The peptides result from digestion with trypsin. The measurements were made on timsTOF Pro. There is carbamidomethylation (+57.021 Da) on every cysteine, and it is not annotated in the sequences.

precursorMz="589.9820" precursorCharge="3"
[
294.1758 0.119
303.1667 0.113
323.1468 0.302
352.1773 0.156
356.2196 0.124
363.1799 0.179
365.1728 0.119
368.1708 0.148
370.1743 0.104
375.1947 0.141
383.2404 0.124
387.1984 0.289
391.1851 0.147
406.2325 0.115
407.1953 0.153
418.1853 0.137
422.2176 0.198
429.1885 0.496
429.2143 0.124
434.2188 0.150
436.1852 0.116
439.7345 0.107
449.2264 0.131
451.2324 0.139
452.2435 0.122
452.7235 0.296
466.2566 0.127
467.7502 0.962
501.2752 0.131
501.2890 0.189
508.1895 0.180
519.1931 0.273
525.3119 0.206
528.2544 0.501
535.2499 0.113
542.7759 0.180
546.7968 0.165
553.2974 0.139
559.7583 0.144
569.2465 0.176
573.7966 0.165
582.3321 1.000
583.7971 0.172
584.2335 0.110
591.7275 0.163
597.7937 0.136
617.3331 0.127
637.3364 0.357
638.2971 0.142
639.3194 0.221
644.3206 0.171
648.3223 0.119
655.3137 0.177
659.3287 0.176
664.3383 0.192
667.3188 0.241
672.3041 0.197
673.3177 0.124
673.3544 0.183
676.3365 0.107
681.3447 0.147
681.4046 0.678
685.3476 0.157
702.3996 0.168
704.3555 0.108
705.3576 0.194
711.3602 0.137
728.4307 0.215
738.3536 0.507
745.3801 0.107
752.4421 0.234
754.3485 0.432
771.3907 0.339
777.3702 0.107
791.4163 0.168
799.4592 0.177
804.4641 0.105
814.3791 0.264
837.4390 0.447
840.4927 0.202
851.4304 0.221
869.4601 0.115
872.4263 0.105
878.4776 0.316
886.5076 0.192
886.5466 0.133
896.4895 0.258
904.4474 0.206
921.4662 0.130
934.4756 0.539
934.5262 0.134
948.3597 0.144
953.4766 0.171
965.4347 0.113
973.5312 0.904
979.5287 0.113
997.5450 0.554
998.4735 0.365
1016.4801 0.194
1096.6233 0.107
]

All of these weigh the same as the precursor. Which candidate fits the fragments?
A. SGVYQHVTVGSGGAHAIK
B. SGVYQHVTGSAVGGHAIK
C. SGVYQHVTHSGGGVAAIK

Candidate B.

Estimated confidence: 0.90
Peak identities:
323.1468	internal GGHA
407.1953	b4
429.1885	internal YQH
525.3119	y5
528.2544	internal VYQH
535.2499	b5
582.3321	y6
617.3331	y13++
672.3041	b6
681.4046	y7
752.4421	y8
754.3485	b7-NH3
771.3907	b7
872.4263	b8
878.4776	y10-H2O
896.4895	y10
979.5287	y11-H2O
997.5450	y11
998.4735	b10-H2O
1016.4801	b10
1096.6233	y12